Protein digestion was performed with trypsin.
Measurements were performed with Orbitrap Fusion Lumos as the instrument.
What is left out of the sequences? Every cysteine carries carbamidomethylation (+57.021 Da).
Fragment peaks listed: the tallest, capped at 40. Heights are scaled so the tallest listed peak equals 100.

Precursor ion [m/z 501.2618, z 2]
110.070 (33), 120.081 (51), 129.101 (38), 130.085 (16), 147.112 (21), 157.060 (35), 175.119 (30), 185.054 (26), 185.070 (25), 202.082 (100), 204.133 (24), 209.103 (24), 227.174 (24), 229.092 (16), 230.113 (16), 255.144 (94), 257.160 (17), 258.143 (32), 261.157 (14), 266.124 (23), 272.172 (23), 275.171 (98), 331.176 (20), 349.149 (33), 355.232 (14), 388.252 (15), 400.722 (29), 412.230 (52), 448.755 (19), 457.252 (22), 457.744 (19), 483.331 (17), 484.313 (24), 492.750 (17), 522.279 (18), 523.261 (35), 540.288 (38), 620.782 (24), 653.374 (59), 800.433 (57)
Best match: SNFLQHQK - very high
Precursor mass error: +0.0 ppm
Explained intensity: 64%
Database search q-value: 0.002
Measured neutral mass: 1000.509 Da
Stretches of unproven order: none
Fragment ions:
110.070 33 imm. H
120.081 51 imm. F
129.101 38 y1-H2O
130.085 16 y1-NH3
147.112 21 y1
157.060 35 ?
175.119 30 ?
185.054 26 b2-NH3
185.070 25 ?
202.082 100 b2
204.133 24 ?
209.103 24 ?
227.174 24 ?
229.092 16 ?
230.113 16 ?
255.144 94 ?
257.160 17 y2-H2O
258.143 32 y2-NH3
261.157 14 FL internal
266.124 23 QH internal
272.172 23 ?
275.171 98 y2
331.176 20 ?
349.149 33 b3
355.232 14 ?
388.252 15 ?
400.722 29 y6 2+
412.230 52 y3
448.755 19 ?
457.252 22 ?
457.744 19 y7 2+
483.331 17 ?
484.313 24 ?
492.750 17 precursor-NH3 2+
522.279 18 y4-H2O
523.261 35 y4-NH3
540.288 38 y4
620.782 24 ?
653.374 59 y5
800.433 57 y6